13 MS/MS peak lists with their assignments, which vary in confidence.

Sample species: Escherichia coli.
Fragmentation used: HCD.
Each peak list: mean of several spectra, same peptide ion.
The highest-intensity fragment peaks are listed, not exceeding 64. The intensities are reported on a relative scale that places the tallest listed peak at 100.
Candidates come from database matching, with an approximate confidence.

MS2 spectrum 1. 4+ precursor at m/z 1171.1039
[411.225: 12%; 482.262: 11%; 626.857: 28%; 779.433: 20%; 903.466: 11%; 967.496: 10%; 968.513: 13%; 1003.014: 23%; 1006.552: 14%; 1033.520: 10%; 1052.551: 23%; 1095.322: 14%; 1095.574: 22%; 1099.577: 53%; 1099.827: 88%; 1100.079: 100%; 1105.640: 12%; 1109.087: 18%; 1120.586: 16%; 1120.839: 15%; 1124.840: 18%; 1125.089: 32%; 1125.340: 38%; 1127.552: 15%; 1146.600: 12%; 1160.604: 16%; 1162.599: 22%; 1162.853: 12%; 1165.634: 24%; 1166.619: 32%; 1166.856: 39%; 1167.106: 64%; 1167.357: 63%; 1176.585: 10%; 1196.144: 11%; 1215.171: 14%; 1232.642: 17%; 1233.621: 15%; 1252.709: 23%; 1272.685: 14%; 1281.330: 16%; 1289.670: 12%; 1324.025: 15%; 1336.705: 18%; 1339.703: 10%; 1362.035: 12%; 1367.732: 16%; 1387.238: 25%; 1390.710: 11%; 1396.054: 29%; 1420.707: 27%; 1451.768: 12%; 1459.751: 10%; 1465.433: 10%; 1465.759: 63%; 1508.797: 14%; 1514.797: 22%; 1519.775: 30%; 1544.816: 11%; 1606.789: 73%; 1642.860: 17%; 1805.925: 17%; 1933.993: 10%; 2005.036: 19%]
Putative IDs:
1) NATPITNKFTNTSGFAN[+0.9840]KTQDVLLVAQYQFDFGLRPSIAYTK - moderate, 70%
2) NATPITNKFTN[+0.9840]TSGFANKTQDVLLVAQYQFDFGLRPSIAYTK - very low, 10%
3) NATPITN[+0.9840]KFTNTSGFANKTQDVLLVAQYQFDFGLRPSIAYTK - very low, 10%
4) N[+0.9840]ATPITNKFTNTSGFANKTQDVLLVAQYQFDFGLRPSIAYTK - very low, 5%
Fragment annotation under the best match:
| m/z | ion |
|---|---|
| 411.225 | y3 |
| 482.262 | y4 |
| 779.433 | y7 |
| 1105.640 | y10 |
| 1252.709 | y11 |
| 626.857 | y11++ |
| 1367.732 | y12 |
| 1514.797 | y13 |
| 1642.860 | y14 |
| 1805.925 | y15 |
| 903.466 | y15++ |
| 1933.993 | y16 |
| 967.496 | y16++ |
| 2005.036 | y17 |
| 1003.014 | y17++ |
| 1052.551 | y18++ |
| 1109.087 | y19++ |
| 1165.634 | y20++ |
| 1215.171 | y21++ |
| 1272.685 | y22++ |
| 1336.705 | y23++ |
| 1387.238 | y24++ |
| 1508.797 | y26++ |
| 1160.604 | y31+++ |
| 1281.330 | y34+++ |
| 1324.025 | y35+++ |
| 1362.035 | y36+++ |
| 1465.759 | y39+++ |
| 1099.577 | y39++++ |
| 1124.840 | y40++++ |
| 1390.710 | b13 |
| 1176.585 | b22++ |
| 1289.670 | b24++ |
| 1100.079 | y19-H2O++ |
| 1166.619 | prec-H2O++++ |
| 1166.856 | prec-NH3++++ |
| 1099.827 | y39++++ isotope |
| 1125.089 | y40++++ isotope |
| 1125.340 | y40++++ 2nd isotope |
| 1167.106 | prec-NH3++++ isotope |
| 1167.357 | prec-NH3++++ 2nd isotope |

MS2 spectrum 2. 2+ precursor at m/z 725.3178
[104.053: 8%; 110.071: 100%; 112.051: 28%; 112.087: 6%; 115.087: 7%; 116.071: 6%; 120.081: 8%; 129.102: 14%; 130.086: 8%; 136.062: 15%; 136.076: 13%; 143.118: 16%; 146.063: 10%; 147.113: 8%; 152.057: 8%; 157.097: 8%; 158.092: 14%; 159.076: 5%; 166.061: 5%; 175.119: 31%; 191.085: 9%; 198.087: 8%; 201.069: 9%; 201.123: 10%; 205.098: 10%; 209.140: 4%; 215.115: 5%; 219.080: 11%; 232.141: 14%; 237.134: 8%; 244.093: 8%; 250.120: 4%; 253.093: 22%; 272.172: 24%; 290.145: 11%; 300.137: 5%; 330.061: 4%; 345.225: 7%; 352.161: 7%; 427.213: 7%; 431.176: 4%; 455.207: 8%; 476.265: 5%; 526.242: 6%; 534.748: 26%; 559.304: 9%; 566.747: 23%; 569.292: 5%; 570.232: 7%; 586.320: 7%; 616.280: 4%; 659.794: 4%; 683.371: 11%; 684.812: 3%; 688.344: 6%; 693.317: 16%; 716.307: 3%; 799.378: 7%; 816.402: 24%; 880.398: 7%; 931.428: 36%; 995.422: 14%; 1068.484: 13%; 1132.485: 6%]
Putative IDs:
1) MSVHDQEM[+15.9949]MIGR - high, 90%
2) MSVHDQEMM[+15.9949]IGR - very low, 5%
Molecular formula: C57H96N18O20S3; Matched intensity: 64%
Fragment annotation under the best match:
| m/z | ion |
|---|---|
| 175.119 | y1 |
| 232.141 | y2 |
| 345.225 | y3 |
| 476.265 | y4 |
| 880.398 | y7 |
| 995.422 | y8 |
| 1132.485 | y9 |
| 566.747 | y9++ |
| 616.280 | y10++ |
| 659.794 | y11++ |
| 219.080 | b2 |
| 455.207 | b4 |
| 570.232 | b5 |
| 158.092 | y1-NH3 |
| 215.115 | y2-NH3 |
| 559.304 | y5-CH4SO |
| 688.344 | y6-CH4SO |
| 816.402 | y7-CH4SO |
| 931.428 | y8-CH4SO |
| 1068.484 | y9-CH4SO |
| 534.748 | y9-CH4SO++ |
| 201.069 | b2-H2O |
| 300.137 | b3-H2O |
| 191.085 | a2 |
| 427.213 | a4 |
| 693.317 | prec-CH4SO++ |
| 716.307 | prec-H2O++ |
| 209.140 | VH-CO internal |
| 237.134 | VH internal |
| 244.093 | DQ internal |
| 253.093 | HD internal |
| 352.161 | VHD internal |
| 104.053 | immonium M |
| 110.071 | immonium H |
| 112.087 | immonium R-NH3 |

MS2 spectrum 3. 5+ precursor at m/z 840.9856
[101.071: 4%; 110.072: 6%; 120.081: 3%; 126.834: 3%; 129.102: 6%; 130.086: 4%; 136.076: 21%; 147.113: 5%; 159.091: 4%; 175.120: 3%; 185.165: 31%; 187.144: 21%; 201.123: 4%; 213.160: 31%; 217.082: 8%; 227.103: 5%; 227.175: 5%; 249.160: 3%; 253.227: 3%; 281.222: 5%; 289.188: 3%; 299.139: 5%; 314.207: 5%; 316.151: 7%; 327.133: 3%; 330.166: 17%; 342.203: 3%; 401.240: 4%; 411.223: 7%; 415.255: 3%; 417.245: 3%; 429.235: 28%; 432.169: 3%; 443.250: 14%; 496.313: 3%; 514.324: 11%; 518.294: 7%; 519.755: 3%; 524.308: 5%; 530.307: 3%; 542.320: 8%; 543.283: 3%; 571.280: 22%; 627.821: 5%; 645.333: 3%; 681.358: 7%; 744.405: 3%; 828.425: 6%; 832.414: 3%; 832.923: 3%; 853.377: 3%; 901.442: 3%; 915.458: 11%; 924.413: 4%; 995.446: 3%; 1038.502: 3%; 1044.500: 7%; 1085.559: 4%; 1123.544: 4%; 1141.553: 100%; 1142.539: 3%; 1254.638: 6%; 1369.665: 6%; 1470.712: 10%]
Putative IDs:
1) MYGEKQENVYYYITTLNENYHM[+15.9949]PAM[+15.9949]PEGAEEGIRK - low, 40%
2) M[+15.9949]YGEKQENVYYYITTLNENYHM[+15.9949]PAMPEGAEEGIRK - very low, 10%
3) M[+15.9949]YGEKQENVYYYITTLNENYHMPAM[+15.9949]PEGAEEGIRK - very low, 10%
Fragment annotation under the best match:
| m/z | ion |
|---|---|
| 147.113 | y1 |
| 1085.559 | y10 |
| 543.283 | y10++ |
| 129.102 | y1-H2O |
| 130.086 | y1-NH3 |
| 101.071 | immonium Q |
| 110.072 | immonium H |
| 136.076 | immonium Y |

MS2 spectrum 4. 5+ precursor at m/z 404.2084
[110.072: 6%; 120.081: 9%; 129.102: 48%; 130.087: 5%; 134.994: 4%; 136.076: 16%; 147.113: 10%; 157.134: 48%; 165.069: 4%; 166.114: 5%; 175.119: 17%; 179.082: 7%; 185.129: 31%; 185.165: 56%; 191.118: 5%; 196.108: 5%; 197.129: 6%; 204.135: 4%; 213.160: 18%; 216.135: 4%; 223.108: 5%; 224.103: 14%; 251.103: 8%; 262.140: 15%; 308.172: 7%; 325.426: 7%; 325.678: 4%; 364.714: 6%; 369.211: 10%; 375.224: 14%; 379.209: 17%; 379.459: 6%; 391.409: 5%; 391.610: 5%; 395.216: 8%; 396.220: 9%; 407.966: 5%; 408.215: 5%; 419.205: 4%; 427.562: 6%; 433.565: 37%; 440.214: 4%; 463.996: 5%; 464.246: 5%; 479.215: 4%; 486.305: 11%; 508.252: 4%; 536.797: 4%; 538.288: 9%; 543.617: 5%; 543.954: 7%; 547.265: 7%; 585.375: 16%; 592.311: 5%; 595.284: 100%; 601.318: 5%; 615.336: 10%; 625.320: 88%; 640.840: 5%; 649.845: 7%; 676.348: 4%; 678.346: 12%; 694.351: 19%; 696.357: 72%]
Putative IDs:
1) M[+15.9949]QIDSKPEELDRLDRR - high, 90%
Molecular formula: C82H141N27O30S; Matched intensity: 12%
Fragment annotation:
| m/z | ion |
|---|---|
| 175.119 | y1 |
| 166.114 | y2++ |
| 536.797 | y8++ |
| 601.318 | y9++ |
| 649.845 | y10++ |
| 433.565 | y10+++ |
| 543.617 | y13+++ |
| 592.311 | y9-H2O++ |
| 640.840 | y10-H2O++ |
| 440.214 | b4-CH4SO |
| 391.409 | prec-CH4SO^5 |
| 391.610 | prec-CH4SO^5 isotope |
| 543.954 | y13+++ isotope |

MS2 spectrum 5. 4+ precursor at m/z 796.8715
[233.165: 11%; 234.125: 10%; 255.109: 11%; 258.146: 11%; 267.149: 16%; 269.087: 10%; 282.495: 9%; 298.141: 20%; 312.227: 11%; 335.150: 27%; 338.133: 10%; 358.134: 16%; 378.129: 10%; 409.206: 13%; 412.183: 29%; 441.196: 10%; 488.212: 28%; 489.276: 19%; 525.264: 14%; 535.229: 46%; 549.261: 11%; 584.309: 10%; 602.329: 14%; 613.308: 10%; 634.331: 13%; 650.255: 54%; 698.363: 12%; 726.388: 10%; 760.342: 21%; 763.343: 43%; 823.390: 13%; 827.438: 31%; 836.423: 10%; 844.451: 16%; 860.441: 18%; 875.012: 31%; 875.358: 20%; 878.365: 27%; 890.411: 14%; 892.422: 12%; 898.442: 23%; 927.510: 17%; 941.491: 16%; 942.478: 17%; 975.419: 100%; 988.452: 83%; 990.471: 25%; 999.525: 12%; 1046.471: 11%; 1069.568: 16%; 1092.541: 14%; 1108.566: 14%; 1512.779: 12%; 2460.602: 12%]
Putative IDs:
1) NFFDHVDIPAENINLLN[+0.9840]GNAPDIDAEC[+57.0215]R - low, 50%
2) NFFDHVDIPAEN[+0.9840]INLLNGNAPDIDAEC[+57.0215]R - very low, 20%
3) NFFDHVDIPAENIN[+0.9840]LLNGNAPDIDAEC[+57.0215]R - very low, 10%
4) NFFDHVDIPAENINLLNGN[+0.9840]APDIDAEC[+57.0215]R - very low, 10%
Fragment annotation under the best match:
| m/z | ion |
|---|---|
| 335.150 | y2 |
| 535.229 | y4 |
| 650.255 | y5 |
| 763.343 | y6 |
| 878.365 | y7 |
| 975.419 | y8 |
| 488.212 | y8++ |
| 760.342 | b6 |
| 875.358 | b7 |
| 988.452 | b8 |
| 234.125 | a2 |
| 298.141 | PAE internal |
| 358.134 | N[+0.9840]GNA internal |
| 412.183 | PAEN internal |
| 441.196 | PDID internal |
| 525.264 | PAENI internal |

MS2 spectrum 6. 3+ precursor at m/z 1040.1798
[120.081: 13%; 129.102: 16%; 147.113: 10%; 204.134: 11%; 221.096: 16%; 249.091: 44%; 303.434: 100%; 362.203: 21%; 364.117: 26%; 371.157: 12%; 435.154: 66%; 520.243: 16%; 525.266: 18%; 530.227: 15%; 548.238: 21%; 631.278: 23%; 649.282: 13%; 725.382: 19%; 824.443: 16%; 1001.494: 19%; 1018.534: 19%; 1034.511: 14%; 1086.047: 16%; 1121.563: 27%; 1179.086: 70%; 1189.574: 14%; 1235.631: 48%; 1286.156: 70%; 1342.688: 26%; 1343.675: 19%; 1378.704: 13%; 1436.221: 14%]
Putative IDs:
1) M[+15.9949]TDALTLN[+0.9840]AAVNNLLNKDYSDVSLYSAGK - moderate, 65%
2) M[+15.9949]TDALTLNAAVNN[+0.9840]LLNKDYSDVSLYSAGK - very low, 10%
3) M[+15.9949]TDALTLNAAVN[+0.9840]NLLNKDYSDVSLYSAGK - very low, 10%
4) M[+15.9949]TDALTLNAAVNNLLN[+0.9840]KDYSDVSLYSAGK - very low, 10%
Fragment annotation under the best match:
| m/z | ion |
|---|---|
| 147.113 | y1 |
| 204.134 | y2 |
| 362.203 | y4 |
| 525.266 | y5 |
| 725.382 | y7 |
| 824.443 | y8 |
| 1189.574 | y11 |
| 1086.047 | y20++ |
| 1121.563 | y21++ |
| 1179.086 | y22++ |
| 1235.631 | y23++ |
| 1286.156 | y24++ |
| 1342.688 | y25++ |
| 249.091 | b2 |
| 364.117 | b3 |
| 435.154 | b4 |
| 548.238 | b5 |
| 649.282 | b6 |
| 129.102 | y1-H2O |
| 371.157 | b4-CH4SO |
| 530.227 | b5-H2O |
| 631.278 | b6-H2O |
| 221.096 | a2 |
| 520.243 | a5 |
| 1034.511 | prec-NH3+++ |

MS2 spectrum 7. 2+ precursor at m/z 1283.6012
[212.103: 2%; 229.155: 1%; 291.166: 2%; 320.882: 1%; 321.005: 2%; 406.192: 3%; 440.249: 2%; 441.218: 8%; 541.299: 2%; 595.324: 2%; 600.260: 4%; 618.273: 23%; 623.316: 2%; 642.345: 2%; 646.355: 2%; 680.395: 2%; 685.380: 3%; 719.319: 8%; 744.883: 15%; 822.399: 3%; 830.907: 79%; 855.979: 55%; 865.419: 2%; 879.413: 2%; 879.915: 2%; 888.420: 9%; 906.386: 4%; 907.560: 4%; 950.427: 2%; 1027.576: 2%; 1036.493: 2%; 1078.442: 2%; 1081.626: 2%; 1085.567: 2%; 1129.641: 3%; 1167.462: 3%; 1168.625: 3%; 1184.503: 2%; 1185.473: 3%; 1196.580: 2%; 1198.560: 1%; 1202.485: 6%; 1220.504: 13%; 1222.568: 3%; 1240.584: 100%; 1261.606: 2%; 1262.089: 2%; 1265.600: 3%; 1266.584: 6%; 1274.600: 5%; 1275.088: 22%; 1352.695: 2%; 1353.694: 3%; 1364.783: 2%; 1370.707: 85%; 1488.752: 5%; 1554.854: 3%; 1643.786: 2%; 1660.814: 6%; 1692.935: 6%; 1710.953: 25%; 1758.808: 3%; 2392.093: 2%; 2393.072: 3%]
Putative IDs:
1) NGYNSAALN[+0.9840]GDMNQALREQTLER - low, 60%
Fragment annotation:
| m/z | ion |
|---|---|
| 646.355 | y5 |
| 1488.752 | y12 |
| 744.883 | y12++ |
| 1660.814 | y14 |
| 830.907 | y14++ |
| 888.420 | y15++ |
| 906.386 | b9 |
| 1078.442 | b11 |
| 2392.093 | b22 |
| 1027.576 | y8-NH3 |
| 1643.786 | y14-NH3 |
| 822.399 | y14-NH3++ |
| 1758.808 | y15-NH3 |
| 879.413 | y15-H2O++ |
| 879.915 | y15-NH3++ |
| 1274.600 | prec-H2O++ |
| 1275.088 | prec-NH3++ |
| 2393.072 | b22 isotope |

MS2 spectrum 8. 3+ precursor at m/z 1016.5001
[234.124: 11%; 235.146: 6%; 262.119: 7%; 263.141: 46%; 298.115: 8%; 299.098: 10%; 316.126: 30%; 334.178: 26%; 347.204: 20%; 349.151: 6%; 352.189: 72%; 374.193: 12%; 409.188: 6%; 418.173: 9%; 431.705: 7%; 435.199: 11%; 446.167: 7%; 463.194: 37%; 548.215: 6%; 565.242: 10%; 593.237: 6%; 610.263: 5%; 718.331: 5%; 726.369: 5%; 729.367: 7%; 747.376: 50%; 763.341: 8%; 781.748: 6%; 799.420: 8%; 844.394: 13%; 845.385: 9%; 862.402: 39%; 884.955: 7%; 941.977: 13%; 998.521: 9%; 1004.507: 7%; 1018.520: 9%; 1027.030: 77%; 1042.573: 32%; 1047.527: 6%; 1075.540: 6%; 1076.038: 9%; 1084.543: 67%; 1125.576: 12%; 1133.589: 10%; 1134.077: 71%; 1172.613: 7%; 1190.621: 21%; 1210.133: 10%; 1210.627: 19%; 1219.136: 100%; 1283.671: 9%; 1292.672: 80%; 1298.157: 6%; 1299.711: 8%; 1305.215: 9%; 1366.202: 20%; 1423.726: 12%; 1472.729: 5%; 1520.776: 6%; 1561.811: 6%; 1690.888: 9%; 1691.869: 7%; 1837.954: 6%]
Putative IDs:
1) N[+0.9840]SNFFGLVDGLNFAVQYLGKN[+0.9840]ERDTAR - low, 50%
2) NSN[+0.9840]FFGLVDGLNFAVQYLGKN[+0.9840]ERDTAR - low, 45%
Fragment annotation under the best match:
| m/z | ion |
|---|---|
| 347.204 | y3 |
| 747.376 | y6 |
| 374.193 | y6++ |
| 862.402 | y7 |
| 431.705 | y7++ |
| 1047.527 | y9 |
| 726.369 | y12++ |
| 884.955 | y15++ |
| 941.977 | y16++ |
| 998.521 | y17++ |
| 1027.030 | y18++ |
| 1084.543 | y19++ |
| 1134.077 | y20++ |
| 1190.621 | y21++ |
| 1219.136 | y22++ |
| 1292.672 | y23++ |
| 1366.202 | y24++ |
| 729.367 | y6-H2O |
| 844.394 | y7-H2O |
| 845.385 | y7-NH3 |
| 1018.520 | y18-NH3++ |
| 1075.540 | y19-H2O++ |
| 1076.038 | y19-NH3++ |
| 1210.133 | y22-H2O++ |
| 1210.627 | y22-NH3++ |
| 1283.671 | y23-H2O++ |
| 299.098 | b3-H2O |
| 446.167 | b4-H2O |
| 593.237 | b5-H2O |
| 763.341 | b7-H2O |
| 234.124 | NF-CO internal |
| 262.119 | NF internal |
| 334.178 | YLG internal |
| 349.151 | SNF internal |
| 409.188 | NFF internal |

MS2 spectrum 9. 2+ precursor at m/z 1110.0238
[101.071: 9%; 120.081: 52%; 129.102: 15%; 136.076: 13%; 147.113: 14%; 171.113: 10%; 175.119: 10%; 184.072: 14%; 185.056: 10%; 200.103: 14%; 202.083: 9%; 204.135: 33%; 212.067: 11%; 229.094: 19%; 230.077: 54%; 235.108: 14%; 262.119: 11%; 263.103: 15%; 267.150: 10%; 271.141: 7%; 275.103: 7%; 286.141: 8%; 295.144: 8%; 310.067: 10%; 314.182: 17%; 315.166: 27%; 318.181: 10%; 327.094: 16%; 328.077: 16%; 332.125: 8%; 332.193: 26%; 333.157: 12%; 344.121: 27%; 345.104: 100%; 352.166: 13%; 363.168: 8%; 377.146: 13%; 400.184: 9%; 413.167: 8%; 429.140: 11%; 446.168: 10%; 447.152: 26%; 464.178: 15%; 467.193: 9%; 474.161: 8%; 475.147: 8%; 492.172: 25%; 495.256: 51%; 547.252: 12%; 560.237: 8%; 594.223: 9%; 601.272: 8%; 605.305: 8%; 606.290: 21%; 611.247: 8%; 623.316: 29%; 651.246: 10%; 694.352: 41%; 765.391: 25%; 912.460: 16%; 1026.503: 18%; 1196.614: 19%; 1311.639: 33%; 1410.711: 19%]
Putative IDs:
1) NN[+0.9840]DFFGLVDGLNFAAQYQGK - low, 60%
2) N[+0.9840]NDFFGLVDGLNFAAQYQGK - low, 40%
Fragment annotation under the best match:
| m/z | ion |
|---|---|
| 147.113 | y1 |
| 204.135 | y2 |
| 332.193 | y3 |
| 495.256 | y4 |
| 623.316 | y5 |
| 694.352 | y6 |
| 765.391 | y7 |
| 912.460 | y8 |
| 1026.503 | y9 |
| 1196.614 | y11 |
| 1311.639 | y12 |
| 1410.711 | y13 |
| 230.077 | b2 |
| 345.104 | b3 |
| 492.172 | b4 |
| 129.102 | y1-H2O |
| 314.182 | y3-H2O |
| 315.166 | y3-NH3 |
| 606.290 | y5-NH3 |
| 212.067 | b2-H2O |
| 327.094 | b3-H2O |
| 328.077 | b3-NH3 |
| 474.161 | b4-H2O |
| 475.147 | b4-NH3 |
| 202.083 | a2 |
| 464.178 | a4 |
| 171.113 | GL internal |
| 200.103 | AQ internal |
| 235.108 | DF-CO internal |
| 262.119 | NF internal |
| 263.103 | DF internal |
| 267.150 | FF-CO internal |
| 271.141 | AAQ internal |
| 286.141 | DGL internal |
| 295.144 | FF internal |
| 318.181 | FGL internal |
| 333.157 | NFA internal |
| 352.166 | FFG internal |
| 363.168 | AQY internal |
| 400.184 | DGLN internal |
| 467.193 | DFFG internal |
| 101.071 | immonium Q |
| 120.081 | immonium F |
| 136.076 | immonium Y |

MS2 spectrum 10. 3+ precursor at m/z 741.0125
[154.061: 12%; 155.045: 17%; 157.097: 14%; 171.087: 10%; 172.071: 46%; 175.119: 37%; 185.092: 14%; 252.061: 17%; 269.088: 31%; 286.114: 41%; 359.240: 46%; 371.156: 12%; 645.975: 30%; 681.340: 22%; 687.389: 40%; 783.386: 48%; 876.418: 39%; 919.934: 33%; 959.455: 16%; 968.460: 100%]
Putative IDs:
1) NGNPSGEGFTSGVTNN[+0.9840]GRDALR - high, 85%
Molecular formula: C89H141N31O36; Matched intensity: 96%
Fragment annotation:
| m/z | ion |
|---|---|
| 175.119 | y1 |
| 359.240 | y3 |
| 687.389 | y6 |
| 681.340 | y13++ |
| 783.386 | y15++ |
| 876.418 | y17++ |
| 919.934 | y18++ |
| 968.460 | y19++ |
| 645.975 | y19+++ |
| 172.071 | b2 |
| 286.114 | b3 |
| 959.455 | y19-H2O++ |
| 154.061 | b2-H2O |
| 155.045 | b2-NH3 |
| 269.088 | b3-NH3 |
| 157.097 | GV internal |
| 185.092 | PS internal |
| 371.156 | PSGE internal |

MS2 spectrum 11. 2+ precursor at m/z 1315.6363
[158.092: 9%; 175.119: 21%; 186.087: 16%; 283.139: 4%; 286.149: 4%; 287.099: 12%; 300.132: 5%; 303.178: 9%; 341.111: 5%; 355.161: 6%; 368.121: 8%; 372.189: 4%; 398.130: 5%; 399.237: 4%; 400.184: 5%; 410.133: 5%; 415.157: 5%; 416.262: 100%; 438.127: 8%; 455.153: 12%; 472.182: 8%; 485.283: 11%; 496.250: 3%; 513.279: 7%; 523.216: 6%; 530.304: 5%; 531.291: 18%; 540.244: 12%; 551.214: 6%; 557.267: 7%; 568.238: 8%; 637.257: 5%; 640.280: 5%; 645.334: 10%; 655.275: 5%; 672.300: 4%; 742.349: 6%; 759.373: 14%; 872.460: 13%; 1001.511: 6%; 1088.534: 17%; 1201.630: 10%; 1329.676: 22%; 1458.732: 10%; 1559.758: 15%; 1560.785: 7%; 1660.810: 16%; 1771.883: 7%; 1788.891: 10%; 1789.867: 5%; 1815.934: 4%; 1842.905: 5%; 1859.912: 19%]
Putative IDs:
1) NANDGISVAQTTEGALSEINNN[+0.9840]LQR - moderate, 65%
2) NANDGISVAQTTEGALSEINN[+0.9840]NLQR - very low, 35%
Fragment annotation under the best match:
| m/z | ion |
|---|---|
| 175.119 | y1 |
| 303.178 | y2 |
| 416.262 | y3 |
| 531.291 | y4 |
| 645.334 | y5 |
| 759.373 | y6 |
| 872.460 | y7 |
| 1001.511 | y8 |
| 1088.534 | y9 |
| 1201.630 | y10 |
| 1329.676 | y12 |
| 1458.732 | y13 |
| 1559.758 | y14 |
| 1660.810 | y15 |
| 1788.891 | y16 |
| 1859.912 | y17 |
| 186.087 | b2 |
| 300.132 | b3 |
| 415.157 | b4 |
| 472.182 | b5 |
| 672.300 | b7 |
| 286.149 | y2-NH3 |
| 399.237 | y3-NH3 |
| 513.279 | y4-H2O |
| 742.349 | y6-NH3 |
| 1842.905 | y17-NH3 |
| 398.130 | b4-NH3 |
| 455.153 | b5-NH3 |
| 568.238 | b6-NH3 |
| 655.275 | b7-NH3 |
| 158.092 | a2 |
| 287.099 | NDG internal |
| 400.184 | NDGI internal |
| 1560.785 | y14 isotope |
| 1789.867 | y16 isotope |

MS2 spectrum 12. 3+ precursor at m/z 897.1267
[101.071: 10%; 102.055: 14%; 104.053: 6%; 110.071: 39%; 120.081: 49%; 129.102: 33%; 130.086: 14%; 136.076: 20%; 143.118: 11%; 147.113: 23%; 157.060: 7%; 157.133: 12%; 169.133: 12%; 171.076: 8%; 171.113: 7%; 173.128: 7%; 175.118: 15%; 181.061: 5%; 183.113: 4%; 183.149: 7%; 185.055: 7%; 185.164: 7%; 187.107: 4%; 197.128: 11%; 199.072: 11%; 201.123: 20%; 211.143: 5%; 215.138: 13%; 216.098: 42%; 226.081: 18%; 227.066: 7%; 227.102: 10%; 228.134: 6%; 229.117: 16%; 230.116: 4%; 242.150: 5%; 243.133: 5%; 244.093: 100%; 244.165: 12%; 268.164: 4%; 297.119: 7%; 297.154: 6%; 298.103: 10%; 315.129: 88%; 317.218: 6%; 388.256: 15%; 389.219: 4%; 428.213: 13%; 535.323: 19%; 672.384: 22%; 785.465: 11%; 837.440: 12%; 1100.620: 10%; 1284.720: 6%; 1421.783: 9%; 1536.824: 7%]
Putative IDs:
1) N[+0.9840]EALMTEILHDHAIDTVIHFAGLK - high, 90%
Molecular formula: C120H189N31O37S; Matched intensity: 38%
Fragment annotation:
| m/z | ion |
|---|---|
| 147.113 | y1 |
| 317.218 | y3 |
| 388.256 | y4 |
| 535.323 | y5 |
| 268.164 | y5++ |
| 672.384 | y6 |
| 785.465 | y7 |
| 1100.620 | y10 |
| 1284.720 | y12 |
| 1421.783 | y13 |
| 1536.824 | y14 |
| 837.440 | y15++ |
| 129.102 | y1-H2O |
| 130.086 | y1-NH3 |
| 227.066 | b2-H2O |
| 298.103 | b3-H2O |
| 242.150 | AGL internal |
| 389.219 | FAGL internal |
| 102.055 | immonium E |
| 104.053 | immonium M |
| 110.071 | immonium H |
| 120.081 | immonium F |

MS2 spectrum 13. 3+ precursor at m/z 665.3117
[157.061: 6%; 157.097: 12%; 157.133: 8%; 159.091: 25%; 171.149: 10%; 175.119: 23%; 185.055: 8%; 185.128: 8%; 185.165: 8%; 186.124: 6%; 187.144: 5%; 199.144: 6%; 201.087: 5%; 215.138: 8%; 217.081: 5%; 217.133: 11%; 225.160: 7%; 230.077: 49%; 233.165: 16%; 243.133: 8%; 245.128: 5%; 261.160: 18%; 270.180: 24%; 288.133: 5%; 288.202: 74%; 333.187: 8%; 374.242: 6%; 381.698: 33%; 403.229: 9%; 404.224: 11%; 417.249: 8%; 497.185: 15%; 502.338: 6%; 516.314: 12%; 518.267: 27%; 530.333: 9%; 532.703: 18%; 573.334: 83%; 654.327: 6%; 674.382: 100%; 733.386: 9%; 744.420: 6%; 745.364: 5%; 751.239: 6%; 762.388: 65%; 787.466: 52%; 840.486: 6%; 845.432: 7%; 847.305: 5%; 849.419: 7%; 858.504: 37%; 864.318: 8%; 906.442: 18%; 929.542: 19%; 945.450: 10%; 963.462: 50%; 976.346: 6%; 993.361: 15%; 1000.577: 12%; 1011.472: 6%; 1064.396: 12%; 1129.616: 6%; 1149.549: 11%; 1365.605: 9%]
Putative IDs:
1) N[+0.9840]N[+0.9840]MGN[+0.9840]SMLEAAALTGLDLR - very high, 99%
Molecular formula: C81H136N22O32S2; Matched intensity: 45%
Fragment annotation:
| m/z | ion |
|---|---|
| 175.119 | y1 |
| 288.202 | y2 |
| 403.229 | y3 |
| 516.314 | y4 |
| 573.334 | y5 |
| 674.382 | y6 |
| 787.466 | y7 |
| 858.504 | y8 |
| 929.542 | y9 |
| 1000.577 | y10 |
| 1129.616 | y11 |
| 840.486 | y8-H2O |
| 976.346 | b9-H2O |
| 157.133 | AL-CO internal |
| 185.128 | AL internal |
| 187.144 | LT-CO internal |
| 201.087 | EA internal |
| 215.138 | LT internal |
| 217.133 | ML-CO internal |
| 243.133 | LE internal |
| 245.128 | ML internal |